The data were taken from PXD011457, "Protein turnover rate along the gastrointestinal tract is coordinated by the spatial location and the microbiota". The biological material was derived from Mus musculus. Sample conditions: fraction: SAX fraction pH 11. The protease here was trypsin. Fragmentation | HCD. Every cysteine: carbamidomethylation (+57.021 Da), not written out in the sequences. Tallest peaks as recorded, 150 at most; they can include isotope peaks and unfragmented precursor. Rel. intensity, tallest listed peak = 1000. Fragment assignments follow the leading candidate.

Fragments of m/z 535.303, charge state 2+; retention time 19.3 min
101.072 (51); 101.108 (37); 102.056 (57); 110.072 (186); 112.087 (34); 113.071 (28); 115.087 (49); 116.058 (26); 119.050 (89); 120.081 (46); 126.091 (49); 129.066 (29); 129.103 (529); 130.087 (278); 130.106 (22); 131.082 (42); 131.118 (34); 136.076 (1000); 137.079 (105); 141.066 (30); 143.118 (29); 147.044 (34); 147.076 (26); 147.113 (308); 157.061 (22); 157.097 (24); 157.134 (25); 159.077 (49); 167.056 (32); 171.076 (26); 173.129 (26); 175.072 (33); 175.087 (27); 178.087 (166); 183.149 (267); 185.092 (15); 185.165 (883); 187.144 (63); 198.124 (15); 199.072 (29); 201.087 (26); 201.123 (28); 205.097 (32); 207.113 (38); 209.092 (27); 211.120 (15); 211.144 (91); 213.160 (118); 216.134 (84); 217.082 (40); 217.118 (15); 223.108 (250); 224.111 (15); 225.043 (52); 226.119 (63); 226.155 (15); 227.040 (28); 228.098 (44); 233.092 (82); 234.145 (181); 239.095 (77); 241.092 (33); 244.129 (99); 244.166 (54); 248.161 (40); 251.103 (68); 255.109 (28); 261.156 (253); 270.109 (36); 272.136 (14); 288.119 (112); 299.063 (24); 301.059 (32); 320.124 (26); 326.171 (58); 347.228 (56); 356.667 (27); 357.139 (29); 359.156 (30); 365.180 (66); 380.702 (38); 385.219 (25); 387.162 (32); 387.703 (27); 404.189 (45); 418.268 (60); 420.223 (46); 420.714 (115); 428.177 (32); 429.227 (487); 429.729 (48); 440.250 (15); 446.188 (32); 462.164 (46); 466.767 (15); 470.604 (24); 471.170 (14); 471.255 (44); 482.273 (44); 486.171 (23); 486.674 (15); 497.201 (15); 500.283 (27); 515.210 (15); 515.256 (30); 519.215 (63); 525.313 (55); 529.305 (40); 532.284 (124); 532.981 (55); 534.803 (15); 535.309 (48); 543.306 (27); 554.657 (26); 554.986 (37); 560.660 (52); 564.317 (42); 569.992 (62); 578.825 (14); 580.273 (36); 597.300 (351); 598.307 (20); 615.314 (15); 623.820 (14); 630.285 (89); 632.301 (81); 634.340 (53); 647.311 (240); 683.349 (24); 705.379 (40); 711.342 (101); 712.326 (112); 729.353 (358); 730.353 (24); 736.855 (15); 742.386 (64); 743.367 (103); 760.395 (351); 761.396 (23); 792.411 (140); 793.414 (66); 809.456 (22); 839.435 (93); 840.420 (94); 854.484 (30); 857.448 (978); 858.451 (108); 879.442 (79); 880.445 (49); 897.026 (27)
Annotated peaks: y1 = 147.113 | y2 = 261.156 | y4 = 532.284 | y5 = 647.311 | y6 = 760.395 | y6^2+ = 380.702 | y7 = 857.448 | y7^2+ = 429.227 | b2 = 213.160 | b7 = 809.456 | y1-H2O = 129.103 | y1-NH3 = 130.087 | y2-NH3 = 244.129 | y3-NH3 = 359.156 | y4-NH3 = 515.256 | y5-NH3 = 630.285 | y6-H2O = 742.386 | y6-NH3 = 743.367 | y7-H2O = 839.435 | y7-NH3 = 840.420 | y7-H2O^2+ = 420.223 | y7-NH3^2+ = 420.714 | a2 = 185.165 | int IP-CO = 183.149 | int IP = 211.144 | int DR = 272.136 | int PLD = 326.171 | int LDR = 385.219 | int DRD = 387.162 | int PLDR = 482.273 | int PLDRD = 597.300 | int PLDRDN = 711.342 | imm(K) = 101.108 | imm(R-NH3) = 112.087 | y1-H2O 13C = 130.106 | y7^2+ 13C = 429.729 | int PLDRD 13C = 598.307 | y6 13C = 761.396 | y7 13C = 858.451
Peptide candidates:
* VIPLDRDNK [0.99]
Protein match: DNA damage-binding protein 1 (Ddb1, Q3U1J4); Position in protein: 142-150; Species: Mus musculus; Order not shown by the fragments: V1-I2, R6-D7